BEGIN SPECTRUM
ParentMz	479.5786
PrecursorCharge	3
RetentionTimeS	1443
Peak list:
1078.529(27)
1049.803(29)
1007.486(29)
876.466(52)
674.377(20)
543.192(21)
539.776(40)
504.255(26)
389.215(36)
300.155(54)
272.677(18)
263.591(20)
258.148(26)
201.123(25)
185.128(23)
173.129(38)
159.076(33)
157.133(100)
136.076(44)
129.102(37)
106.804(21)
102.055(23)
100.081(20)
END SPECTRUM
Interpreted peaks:
ion	m/z
y7	876.47
y9^2	539.78
y1-H2O	129.10
b2	159.08
y8	1007.49
y9	1078.53
y8^2	504.26
immonium E	102.06
y5	674.38
Proposed peptides:
#1 ASSLAMCVELERK, 90%
PTMs: none
Formula: C59H105N17O20S2
Error: -1.6 ppm
Bond coverage: 5 of 12
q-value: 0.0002
From protein: Methylenetetrahydrofolate reductase (CPZ25_011925, A0A4P9C984)
Location: 61-73

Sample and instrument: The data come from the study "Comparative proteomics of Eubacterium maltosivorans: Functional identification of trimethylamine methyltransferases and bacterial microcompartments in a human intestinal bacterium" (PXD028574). The sample comes from Eubacterium maltosivorans. Proteins were cut into peptides with trypsin. Peptides were fragmented with HCD and the spectra were recorded on Orbitrap Exploris 480.